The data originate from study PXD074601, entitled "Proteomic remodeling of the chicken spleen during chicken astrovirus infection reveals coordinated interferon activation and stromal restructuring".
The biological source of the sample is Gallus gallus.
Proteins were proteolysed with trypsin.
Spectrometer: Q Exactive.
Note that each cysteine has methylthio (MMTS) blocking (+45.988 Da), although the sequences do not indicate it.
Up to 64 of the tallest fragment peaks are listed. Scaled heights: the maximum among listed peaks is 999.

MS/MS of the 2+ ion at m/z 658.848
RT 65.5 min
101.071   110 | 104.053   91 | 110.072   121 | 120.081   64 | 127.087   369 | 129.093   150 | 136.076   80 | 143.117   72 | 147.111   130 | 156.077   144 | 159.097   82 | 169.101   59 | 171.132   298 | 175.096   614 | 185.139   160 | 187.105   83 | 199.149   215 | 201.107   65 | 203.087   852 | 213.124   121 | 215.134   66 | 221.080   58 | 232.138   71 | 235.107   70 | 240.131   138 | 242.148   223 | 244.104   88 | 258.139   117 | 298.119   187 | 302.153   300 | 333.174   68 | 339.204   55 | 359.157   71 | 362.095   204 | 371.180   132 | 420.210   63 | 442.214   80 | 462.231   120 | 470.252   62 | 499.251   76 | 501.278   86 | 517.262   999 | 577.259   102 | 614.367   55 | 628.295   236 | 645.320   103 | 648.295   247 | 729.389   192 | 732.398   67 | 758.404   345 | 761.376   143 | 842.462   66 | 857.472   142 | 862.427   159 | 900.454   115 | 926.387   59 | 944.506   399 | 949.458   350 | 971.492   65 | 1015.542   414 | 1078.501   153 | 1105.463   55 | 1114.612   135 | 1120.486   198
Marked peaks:
517.262 y5
203.087 b2
1015.542 y10
944.506 y9
758.404 y7
302.153 b3
628.295 y6-NH3
242.148 internal LQ
857.472 y8
1114.612 y11
147.111 y1
101.071 imm(Q)
645.320 y6
104.053 imm(M)
442.214 b5-H2O
499.251 y5-H2O
333.174 y3
420.210 y4
339.204 internal LQP
Sequence: AMVASVLQPSGEK
How sure: firm
Modified residues: none; Formula: C56H97N15O19S; Monoisotopic mass: 1315.6806 Da; Explained intensity: 44%; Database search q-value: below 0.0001; Protein's organism: Gallus gallus; Residues whose order the peaks leave open: A1-M2, G11-E12